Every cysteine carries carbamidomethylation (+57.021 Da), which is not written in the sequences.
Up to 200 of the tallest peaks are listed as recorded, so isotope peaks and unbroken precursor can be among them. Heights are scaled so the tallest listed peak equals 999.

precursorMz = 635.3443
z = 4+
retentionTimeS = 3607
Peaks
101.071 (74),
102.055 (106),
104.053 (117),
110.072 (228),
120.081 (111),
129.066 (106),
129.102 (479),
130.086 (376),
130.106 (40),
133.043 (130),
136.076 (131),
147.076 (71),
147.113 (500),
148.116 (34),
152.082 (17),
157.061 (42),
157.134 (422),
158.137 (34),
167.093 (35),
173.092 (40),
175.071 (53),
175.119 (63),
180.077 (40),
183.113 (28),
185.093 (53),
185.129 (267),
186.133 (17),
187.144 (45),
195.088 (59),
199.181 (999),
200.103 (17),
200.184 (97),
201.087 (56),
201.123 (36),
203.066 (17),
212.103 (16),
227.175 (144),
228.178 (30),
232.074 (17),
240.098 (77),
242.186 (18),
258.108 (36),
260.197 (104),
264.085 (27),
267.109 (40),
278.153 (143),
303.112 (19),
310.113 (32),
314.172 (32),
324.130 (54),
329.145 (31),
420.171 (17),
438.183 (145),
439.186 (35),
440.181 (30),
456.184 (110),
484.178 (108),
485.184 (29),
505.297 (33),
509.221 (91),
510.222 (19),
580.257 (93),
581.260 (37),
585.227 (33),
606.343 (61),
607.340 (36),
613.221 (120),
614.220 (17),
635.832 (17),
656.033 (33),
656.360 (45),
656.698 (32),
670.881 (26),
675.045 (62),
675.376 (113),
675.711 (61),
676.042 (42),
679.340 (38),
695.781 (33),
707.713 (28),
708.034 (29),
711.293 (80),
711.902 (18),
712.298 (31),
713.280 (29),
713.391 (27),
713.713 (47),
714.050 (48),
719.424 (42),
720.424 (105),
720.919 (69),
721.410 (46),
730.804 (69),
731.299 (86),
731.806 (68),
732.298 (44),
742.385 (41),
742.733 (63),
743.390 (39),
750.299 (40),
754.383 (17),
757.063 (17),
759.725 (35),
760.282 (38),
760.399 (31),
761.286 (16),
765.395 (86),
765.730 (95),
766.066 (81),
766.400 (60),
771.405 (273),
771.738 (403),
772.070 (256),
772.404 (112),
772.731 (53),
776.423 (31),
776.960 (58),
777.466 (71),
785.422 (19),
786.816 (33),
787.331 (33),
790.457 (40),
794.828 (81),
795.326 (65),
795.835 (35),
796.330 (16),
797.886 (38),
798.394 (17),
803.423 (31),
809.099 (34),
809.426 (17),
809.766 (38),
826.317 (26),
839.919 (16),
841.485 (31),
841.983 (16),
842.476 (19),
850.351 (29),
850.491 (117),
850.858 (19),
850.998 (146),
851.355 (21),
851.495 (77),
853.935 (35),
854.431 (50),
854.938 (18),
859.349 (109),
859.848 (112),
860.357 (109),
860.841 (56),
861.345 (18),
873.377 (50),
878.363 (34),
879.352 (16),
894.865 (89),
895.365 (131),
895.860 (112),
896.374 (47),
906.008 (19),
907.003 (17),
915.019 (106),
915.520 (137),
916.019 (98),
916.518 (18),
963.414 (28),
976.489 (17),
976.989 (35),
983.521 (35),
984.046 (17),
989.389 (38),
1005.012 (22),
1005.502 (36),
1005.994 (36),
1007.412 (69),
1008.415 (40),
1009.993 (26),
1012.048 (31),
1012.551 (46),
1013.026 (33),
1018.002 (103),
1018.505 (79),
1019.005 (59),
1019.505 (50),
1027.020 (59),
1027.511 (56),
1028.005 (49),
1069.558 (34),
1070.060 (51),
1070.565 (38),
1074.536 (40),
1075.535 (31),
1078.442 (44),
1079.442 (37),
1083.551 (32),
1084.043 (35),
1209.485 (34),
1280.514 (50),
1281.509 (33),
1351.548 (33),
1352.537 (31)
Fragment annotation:
147.113: y1+
260.197: y2+
505.297: y5+
606.343: y6+
719.424: y7+
790.457: y8+
670.881: y12++
720.424: y13++
776.960: y14++
850.491: y15++
915.019: y16++
656.033: y17+++
1012.048: y18++
675.045: y18+++
1069.558: y19++
713.391: y19+++
742.385: y20+++
771.405: y21+++
809.099: y22+++
227.175: b2+
707.713: b19+++
760.399: b21+++
129.102: y1-H2O+
130.086: y1-NH3+
242.186: y2-H2O+
201.123: y4-NH3++
711.902: y13-NH3++
841.485: y15-H2O++
906.008: y16-H2O++
199.181: a2+
310.113: int. DGH
324.130: int. GHE
102.055: E immonium
110.072: H immonium
120.081: F immonium
130.106: y1-H2O+ isotope
148.116: y1+ isotope
200.184: a2+ isotope
228.178: b2+ isotope
675.376: y18+++ isotope
675.711: y18+++ 2nd isotope
676.042: y18+++ 3rd isotope
771.738: y21+++ isotope
772.070: y21+++ 2nd isotope
772.404: y21+++ 3rd isotope
777.466: y14++ isotope
841.983: y15-H2O++ isotope
850.998: y15++ isotope
851.495: y15++ 2nd isotope
915.520: y16++ isotope
916.019: y16++ 2nd isotope
916.518: y16++ 3rd isotope
1012.551: y18++ isotope
1070.060: y19++ isotope
1070.565: y19++ 2nd isotope
Sequences that fit:
1) LISSDGHEFIVKREHALTSGTIK (probable)
Error: -4.8 ppm
Intensity explained: 45%
Protein match: Elongin-C (ELOC, Q15369)
Location: 21-43
Protein's organism: Homo sapiens
Residues whose order the peaks leave open: K12-H15, G20-T21

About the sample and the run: Species of origin: Homo sapiens. Sample conditions: material: peripheral blood mononuclear cells; treatment: untreated control; extract: cytoplasmic proteins; method: LC-MS/MS, Q Exactive. Protease: trypsin. Tandem mass spectra were obtained by HCD.